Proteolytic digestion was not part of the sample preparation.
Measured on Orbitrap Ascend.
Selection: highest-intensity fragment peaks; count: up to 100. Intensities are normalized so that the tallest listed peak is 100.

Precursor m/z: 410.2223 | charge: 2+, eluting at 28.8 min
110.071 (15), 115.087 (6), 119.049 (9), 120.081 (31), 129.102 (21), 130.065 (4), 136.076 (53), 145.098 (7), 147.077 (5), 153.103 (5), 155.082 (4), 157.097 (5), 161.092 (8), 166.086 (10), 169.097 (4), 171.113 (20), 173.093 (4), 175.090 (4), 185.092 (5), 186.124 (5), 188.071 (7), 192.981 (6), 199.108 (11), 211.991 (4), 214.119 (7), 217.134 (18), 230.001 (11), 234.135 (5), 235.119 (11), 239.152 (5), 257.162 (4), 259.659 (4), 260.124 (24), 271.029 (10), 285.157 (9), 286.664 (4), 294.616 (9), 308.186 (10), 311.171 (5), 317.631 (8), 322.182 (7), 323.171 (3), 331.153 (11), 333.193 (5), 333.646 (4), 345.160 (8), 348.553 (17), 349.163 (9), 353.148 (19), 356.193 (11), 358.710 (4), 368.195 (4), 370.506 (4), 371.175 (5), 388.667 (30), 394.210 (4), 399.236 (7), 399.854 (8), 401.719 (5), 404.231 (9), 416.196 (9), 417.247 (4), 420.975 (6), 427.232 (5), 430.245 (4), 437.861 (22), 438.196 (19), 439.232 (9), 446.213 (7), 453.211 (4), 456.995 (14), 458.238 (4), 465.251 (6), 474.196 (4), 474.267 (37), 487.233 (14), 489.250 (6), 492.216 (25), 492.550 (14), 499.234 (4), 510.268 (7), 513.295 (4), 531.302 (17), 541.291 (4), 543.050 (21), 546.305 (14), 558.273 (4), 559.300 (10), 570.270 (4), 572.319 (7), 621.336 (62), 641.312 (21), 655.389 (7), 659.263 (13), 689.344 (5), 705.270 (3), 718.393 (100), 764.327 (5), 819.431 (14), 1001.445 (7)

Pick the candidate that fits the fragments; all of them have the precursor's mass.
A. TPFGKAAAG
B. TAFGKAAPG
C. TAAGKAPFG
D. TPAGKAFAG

A fits best.

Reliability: 99%
Annotated peaks: 147.08 is y2; 417.25 is y5; 474.27 is y6; 621.34 is y7; 311.17 is y7(2+); 718.39 is y8; 199.11 is b2; 171.11 is a2; 214.12 is AAA internal; 257.16 is GKA internal; 333.19 is FGK internal; 404.23 is FGKA internal; 430.25 is PFGK internal; 572.32 is PFGKAA internal; 120.08 is F immonium